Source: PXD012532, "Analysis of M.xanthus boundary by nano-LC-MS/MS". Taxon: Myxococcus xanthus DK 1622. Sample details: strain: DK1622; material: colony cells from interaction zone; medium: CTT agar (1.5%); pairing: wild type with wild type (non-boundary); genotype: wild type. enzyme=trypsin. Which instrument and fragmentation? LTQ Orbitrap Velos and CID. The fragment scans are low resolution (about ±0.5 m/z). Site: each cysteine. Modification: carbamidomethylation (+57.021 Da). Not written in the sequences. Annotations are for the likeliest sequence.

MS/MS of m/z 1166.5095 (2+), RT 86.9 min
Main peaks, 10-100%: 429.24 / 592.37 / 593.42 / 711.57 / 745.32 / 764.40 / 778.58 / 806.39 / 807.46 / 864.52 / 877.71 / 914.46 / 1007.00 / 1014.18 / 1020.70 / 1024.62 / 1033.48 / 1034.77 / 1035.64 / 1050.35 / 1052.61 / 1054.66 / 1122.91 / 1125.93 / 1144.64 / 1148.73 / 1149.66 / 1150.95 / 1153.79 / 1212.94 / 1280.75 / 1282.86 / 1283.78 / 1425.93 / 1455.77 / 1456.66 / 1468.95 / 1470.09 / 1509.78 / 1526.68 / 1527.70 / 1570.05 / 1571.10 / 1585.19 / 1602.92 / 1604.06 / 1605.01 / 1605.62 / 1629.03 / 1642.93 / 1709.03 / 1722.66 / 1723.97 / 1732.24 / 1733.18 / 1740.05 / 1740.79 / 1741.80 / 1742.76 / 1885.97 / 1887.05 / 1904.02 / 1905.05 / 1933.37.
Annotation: 429.24 y5; 592.37 y6; 745.32 b7-H2O; 806.39 y8; 807.46 y8 isotope; 864.52 b8; 877.71 y9; 1024.62 y10; 1050.35 b10; 1153.79 y11; 1282.86 y12; 1455.77 b13; 1456.66 b13 isotope; 1468.95 y14; 1470.09 y14 isotope; 1526.68 b14; 1527.70 b14 isotope; 1570.05 y15; 1571.10 y15 isotope; 1740.05 y17; 1740.79 b16; 1741.80 b16 isotope; 1885.97 b17-H2O; 1887.05 b17-H2O isotope; 1904.02 b17
Rank 1: DSDCDGLTDAEEFATIYPGGAK
Chance of being right: 0.45
Also possible: DSDCDGLTDAEEFATLYPGGAK (0.45)
Observed mass: 2331.004 Da